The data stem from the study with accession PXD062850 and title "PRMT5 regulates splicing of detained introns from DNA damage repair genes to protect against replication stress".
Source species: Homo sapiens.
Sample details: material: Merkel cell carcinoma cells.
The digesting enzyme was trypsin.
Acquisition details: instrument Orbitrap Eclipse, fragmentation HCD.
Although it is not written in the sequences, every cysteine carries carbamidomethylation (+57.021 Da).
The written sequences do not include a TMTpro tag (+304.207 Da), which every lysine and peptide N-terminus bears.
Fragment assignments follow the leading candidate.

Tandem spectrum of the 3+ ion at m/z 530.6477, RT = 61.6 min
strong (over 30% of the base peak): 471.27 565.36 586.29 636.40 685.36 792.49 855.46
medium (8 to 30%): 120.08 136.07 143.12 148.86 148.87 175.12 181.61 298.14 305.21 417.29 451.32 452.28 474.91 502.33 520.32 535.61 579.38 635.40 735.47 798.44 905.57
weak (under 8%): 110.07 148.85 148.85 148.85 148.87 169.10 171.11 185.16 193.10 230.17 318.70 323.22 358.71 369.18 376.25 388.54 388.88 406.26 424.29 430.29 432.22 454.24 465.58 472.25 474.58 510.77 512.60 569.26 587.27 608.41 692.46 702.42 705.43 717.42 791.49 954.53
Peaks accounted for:
636.40: b3
792.49: b5
471.27: y4
586.29: y5
565.36: b2
685.36: y6
855.46: y8
452.28: b1
735.47: b4
305.21: intact tag
175.12: y1
143.12: internal-AV-CO
798.44: y7
120.08: imm. F
905.57: b6
608.41: a3
454.24: y4-NH3
424.29: a1
171.11: internal-AV
954.53: y9
569.26: y5-NH3
Peptide: FLAVGLVDNT(-h2o)VR
Reliability: fairly high
Modified residues: dehydration on T10
Calculated monoisotopic mass: 1588.9262 Da
Explained intensity: 64%
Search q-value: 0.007
Species: Homo sapiens